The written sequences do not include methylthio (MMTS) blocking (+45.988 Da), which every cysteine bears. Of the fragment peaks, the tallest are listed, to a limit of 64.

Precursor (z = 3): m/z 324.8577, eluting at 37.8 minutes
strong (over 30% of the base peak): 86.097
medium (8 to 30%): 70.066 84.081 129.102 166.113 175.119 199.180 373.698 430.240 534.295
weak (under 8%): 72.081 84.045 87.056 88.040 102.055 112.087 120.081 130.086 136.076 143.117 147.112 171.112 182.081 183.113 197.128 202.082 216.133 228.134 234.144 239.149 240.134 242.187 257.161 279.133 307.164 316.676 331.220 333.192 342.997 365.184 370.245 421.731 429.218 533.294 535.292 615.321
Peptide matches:
1. LLNSVDRR	99%
Mods: none | Explained intensity: 67% | Bonds covered: 5 of 7 | Protein's organism: Saccharomyces cerevisiae | Precursor neutral mass: 971.551 Da | Residues whose order the peaks leave open: S4-D6
Annotated peaks:
72.08 immonium V
86.10 immonium L/I
87.06 immonium N
88.04 immonium D
112.09 immonium R-NH3
166.11 y2++
175.12 y1
199.18 a2
202.08 int(NS)
228.13 int(LN)
316.68 y5++
331.22 y2
365.18 y6-NH3++
373.70 y6++
421.73 y7-NH3++
429.22 y3-NH3
430.24 y7++
615.32 y5-NH3

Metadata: The specimen is from Saccharomyces cerevisiae. Protease used: trypsin. The instrument used was Q Exactive.